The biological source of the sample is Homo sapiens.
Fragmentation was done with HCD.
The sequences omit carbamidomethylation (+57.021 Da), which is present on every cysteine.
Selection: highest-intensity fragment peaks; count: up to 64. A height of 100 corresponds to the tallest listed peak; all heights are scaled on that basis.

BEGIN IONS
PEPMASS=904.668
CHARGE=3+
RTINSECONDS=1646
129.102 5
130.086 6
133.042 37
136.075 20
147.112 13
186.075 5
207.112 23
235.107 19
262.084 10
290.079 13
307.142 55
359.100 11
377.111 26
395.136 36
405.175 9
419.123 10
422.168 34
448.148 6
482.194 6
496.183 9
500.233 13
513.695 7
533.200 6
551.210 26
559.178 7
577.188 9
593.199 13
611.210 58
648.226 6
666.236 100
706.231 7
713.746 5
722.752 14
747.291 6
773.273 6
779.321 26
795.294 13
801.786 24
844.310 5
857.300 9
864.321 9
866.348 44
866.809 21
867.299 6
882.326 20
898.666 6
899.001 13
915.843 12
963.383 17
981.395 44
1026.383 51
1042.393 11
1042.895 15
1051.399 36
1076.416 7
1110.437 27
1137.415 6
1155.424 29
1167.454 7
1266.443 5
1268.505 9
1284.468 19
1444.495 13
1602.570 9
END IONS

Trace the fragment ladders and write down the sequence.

Precursor (3+) at m/z 904.668: neutral mass 2710.982 Da.

In the y series, reading runs from the C-terminus and begins at water plus a proton (19.018):
y1 147.112: +128.094 = K
y2 307.142: +160.030 = C(+57.02)
y3 422.168: +115.026 = D
y4 551.210: +129.042 = E
y5 666.236: +115.026 = D
y6 779.321: +113.085 = L/I
y7 866.348: +87.027 = S
y8 1026.383: +160.035 = C(+57.02)
y9 1155.424: +129.041 = E
y10 1284.468: +129.044 = E
y11 1444.495: +160.027 = C(+57.02)
y13 1602.570: +158.075 = a mass that would fit A + S, or G + T
From the final y ion to the full peptide (MH+): 1109.42 = a stretch of undetermined residues

b series, N-terminal end first, starting from the mass of a proton (1.007):
b2 235.107: +234.100 = a mass that would fit A + Y, or F + S, or H + P
b3 395.136: +160.029 = C(+57.02)
b4 496.183: +101.047 = T
b5 611.210: +115.027 = D
b7 795.294: +184.084 = a mass that would fit P + S
b8 882.326: +87.032 = S
b9 981.395: +99.069 = V
b10 1110.437: +129.042 = E
b11 1167.454: +57.017 = G
b12 1268.505: +101.051 = T

So far the sequence reads [gap 234.100]CTD[gap 184.084]SVEGTCEECSLDEDCK, with masses in place of the unread parts. Any L could be I.

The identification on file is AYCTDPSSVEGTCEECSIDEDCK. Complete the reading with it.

234.100: AY, 234.100 by calculation
184.084: PS, 184.085 by calculation
Calculated mass 2710.998 Da; observed 2710.982 Da.

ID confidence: 99%
Matched peaks: y1-H2O (129.10), y1-NH3 (130.09), imm. C(cam) (133.04), imm. Y (136.08), y1 (147.11), a2 (207.11), b2 (235.11), internal CT (262.08), internal CE (290.08), y2 (307.14), internal CTD-H2O (359.10), internal CTD (377.11), b3 (395.14), internal CEE (419.12), y3 (422.17), internal EGTC (448.15), b4 (496.18), internal PSSVE (500.23), y8(2+) (513.70), y4-H2O (533.20), y4 (551.21), b5-H2O (593.20), b5 (611.21), y5-H2O (648.23), y5 (666.24), y11-H2O(2+) (713.75), y11(2+) (722.75), y12(2+) (773.27), y6 (779.32), b7 (795.29), y13(2+) (801.79), y14-H2O(2+) (857.30), b8-H2O (864.32), y7 (866.35), b8 (882.33), parent-H2O(3+) (898.67), parent-NH3(3+) (899.00), y15(2+) (915.84), b9-H2O (963.38), b9 (981.40), y8 (1026.38), y18-H2O(2+) (1042.39), y18-NH3(2+) (1042.90), y18(2+) (1051.40), b10 (1110.44), y9-H2O (1137.42), y9 (1155.42), b11 (1167.45), b12 (1268.51), y10 (1284.47), y11 (1444.50), y13 (1602.57)